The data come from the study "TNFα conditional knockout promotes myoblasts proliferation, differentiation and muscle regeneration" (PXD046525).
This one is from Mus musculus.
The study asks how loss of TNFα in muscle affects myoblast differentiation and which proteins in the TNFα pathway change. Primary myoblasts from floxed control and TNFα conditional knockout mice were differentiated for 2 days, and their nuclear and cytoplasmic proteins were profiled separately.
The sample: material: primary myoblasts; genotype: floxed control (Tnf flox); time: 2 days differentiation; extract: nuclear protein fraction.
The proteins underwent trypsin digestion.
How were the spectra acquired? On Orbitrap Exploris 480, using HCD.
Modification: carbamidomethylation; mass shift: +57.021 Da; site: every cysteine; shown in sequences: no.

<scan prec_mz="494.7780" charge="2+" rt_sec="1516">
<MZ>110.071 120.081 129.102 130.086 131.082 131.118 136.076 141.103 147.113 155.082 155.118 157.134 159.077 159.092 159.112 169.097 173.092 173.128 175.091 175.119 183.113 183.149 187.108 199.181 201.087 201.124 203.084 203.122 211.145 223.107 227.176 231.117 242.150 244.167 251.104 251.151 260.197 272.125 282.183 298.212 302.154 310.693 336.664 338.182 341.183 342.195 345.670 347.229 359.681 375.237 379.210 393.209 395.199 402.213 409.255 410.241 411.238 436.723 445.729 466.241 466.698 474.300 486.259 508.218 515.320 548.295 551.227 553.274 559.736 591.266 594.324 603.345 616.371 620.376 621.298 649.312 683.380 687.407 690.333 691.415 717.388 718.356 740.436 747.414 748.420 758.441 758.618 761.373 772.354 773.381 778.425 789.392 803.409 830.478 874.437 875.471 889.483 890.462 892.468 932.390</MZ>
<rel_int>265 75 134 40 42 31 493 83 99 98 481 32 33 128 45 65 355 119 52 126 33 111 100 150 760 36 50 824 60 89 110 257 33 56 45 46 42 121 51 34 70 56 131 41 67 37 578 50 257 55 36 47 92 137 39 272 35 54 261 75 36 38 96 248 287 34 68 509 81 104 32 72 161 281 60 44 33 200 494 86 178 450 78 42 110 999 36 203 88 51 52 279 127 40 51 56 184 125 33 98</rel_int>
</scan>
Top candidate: VMAATPASLK
Conf.: very high, 99%
Alternative assignments: none found
Modified residues: none
Precursor error: -0.9 ppm
Explained intensity: 24%
Backbone bonds with an ion: 8 of 9
Protein's organism: Mus musculus
Measured neutral mass: 987.541 Da
Fragment matches: y1-H2O at 129.102 | y1-NH3 at 130.086 | y1 at 147.113 | a2 at 203.122 | b2 at 231.117 | y2 at 260.197 | b3 at 302.154 | AATP internal at 341.183 | y3 at 347.229 | y5 at 515.320 | y6 at 616.371 | y7 at 687.407 | y8-H2O at 740.436 | y8 at 758.441 | y9 at 889.483